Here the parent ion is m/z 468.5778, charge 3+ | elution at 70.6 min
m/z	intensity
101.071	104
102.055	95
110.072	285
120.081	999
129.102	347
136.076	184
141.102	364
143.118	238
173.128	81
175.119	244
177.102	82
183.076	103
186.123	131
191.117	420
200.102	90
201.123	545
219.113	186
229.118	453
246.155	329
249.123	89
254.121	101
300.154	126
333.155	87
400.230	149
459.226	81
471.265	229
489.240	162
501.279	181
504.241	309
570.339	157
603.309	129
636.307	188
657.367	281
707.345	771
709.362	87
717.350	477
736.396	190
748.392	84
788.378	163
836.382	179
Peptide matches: {"K[Carbamidomethyl]NYFHSVAPQR": 0.45, "KNYFH[Carbamidomethyl]SVAPQR": 0.35}
The peaks do not settle the modification site.
Observed mass: 1402.712 Da
Annotation under the best match:
175.12  y1 +R
400.23  y3 +PQ
471.27  y4 +A
570.34  y5 +V
657.37  y6 +S
101.07  immonium Q
110.07  immonium H
120.08  immonium F
136.08  immonium Y

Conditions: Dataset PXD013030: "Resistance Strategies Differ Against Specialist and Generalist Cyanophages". The sample: organism: Synechococcus; treatment: cyanophage infection. The proteins underwent trypsin digestion. The peptide ions were fragmented by HCD; the mass spectrometer was Q Exactive.